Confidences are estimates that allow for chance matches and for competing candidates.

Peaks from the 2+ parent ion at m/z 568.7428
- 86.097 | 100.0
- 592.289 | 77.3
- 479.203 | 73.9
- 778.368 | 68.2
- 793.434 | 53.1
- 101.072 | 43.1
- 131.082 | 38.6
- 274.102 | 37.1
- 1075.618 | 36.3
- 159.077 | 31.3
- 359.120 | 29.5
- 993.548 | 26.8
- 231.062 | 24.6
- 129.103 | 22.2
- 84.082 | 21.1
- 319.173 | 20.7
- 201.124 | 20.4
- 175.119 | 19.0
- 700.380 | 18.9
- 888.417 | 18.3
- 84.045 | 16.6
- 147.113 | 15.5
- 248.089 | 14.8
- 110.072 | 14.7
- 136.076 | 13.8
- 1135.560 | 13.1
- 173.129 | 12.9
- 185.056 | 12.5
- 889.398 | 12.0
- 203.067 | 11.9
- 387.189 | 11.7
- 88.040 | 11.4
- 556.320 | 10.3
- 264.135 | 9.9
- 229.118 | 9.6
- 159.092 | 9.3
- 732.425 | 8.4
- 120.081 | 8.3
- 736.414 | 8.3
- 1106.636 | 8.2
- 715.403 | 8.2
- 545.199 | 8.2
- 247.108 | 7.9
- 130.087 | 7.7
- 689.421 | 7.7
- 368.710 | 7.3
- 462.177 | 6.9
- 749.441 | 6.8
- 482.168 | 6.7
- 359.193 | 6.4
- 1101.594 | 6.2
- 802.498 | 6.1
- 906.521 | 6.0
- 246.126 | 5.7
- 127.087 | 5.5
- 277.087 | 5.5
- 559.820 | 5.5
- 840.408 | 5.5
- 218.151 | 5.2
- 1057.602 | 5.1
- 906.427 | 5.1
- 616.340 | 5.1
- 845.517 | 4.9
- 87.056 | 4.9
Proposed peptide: DDQWIC[Carbamidomethyl]GSR - near certain
Modifications: carbamidomethylation on C6
Molecular formula: C46H69N15O17S
Theoretical neutral mass: 1135.4717 Da
Share of listed intensity explained: 48%
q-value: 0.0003
Observed mass: 1135.471 Da
Fragment matches:
immonium L/I 86.10
y5 592.29
y4 479.20
y6 778.37
immonium Q 101.07
b3 359.12
b2 231.06
y3 319.17
y1 175.12
y7-H2O 888.42
immonium Q-NH3 84.05
y7-NH3 889.40
a2 203.07
a1 88.04
immonium W 159.09
b4 545.20
y4-NH3 462.18
y7 906.43

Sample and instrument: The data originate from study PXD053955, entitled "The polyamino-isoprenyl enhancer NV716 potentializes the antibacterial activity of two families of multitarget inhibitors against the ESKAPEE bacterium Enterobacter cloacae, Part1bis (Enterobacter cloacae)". Sample species: Enterobacter cloacae. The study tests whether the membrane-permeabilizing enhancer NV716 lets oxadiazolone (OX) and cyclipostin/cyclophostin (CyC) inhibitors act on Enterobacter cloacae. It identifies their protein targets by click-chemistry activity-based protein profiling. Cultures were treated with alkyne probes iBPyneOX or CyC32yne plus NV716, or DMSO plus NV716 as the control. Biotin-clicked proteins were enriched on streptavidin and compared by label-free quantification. Sample details: strain: ATCC 23355; material: cell lysate; extract: streptavidin enrichment of click-labelled proteins. Proteolysis: trypsin. Run on Q Exactive Plus. Multiply charged fragments may be listed at their singly charged m/z, since the data were charge-deconvoluted.